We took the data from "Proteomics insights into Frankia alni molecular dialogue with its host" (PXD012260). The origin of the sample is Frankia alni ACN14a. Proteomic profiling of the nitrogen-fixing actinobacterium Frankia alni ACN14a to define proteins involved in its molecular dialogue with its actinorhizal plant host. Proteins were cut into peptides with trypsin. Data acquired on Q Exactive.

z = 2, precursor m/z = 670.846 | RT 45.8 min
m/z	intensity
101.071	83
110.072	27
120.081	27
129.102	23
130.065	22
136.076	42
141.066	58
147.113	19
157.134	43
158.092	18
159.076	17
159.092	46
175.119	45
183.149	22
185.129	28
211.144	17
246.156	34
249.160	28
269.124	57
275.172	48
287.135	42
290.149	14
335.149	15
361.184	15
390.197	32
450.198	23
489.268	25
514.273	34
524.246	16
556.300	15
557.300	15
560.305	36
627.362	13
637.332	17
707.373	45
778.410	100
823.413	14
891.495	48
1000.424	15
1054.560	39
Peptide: GTQYIAFAVDGAK
How sure: 0.99
Calculated mass: 1339.6772 Da
Explained intensity: 66%
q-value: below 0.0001
Species: Frankia alni
Measured neutral mass: 1339.677 Da
Stretches of unproven order: G1-T2, G11-A12
Fragment matches: immonium Q at 101.07 | immonium F at 120.08 | y1-H2O at 129.10 | immonium Y at 136.08 | b2-H2O at 141.07 | y1 at 147.11 | internal-IA-CO at 157.13 | b2 at 159.08 | internal-IA at 185.13 | b3-H2O at 269.12 | y3 at 275.17 | b3 at 287.14 | internal-AFA at 290.15 | y4 at 390.20 | b4 at 450.20 | y5 at 489.27 | y6 at 560.31 | y7 at 707.37 | y8 at 778.41 | y9 at 891.50 | y10 at 1054.56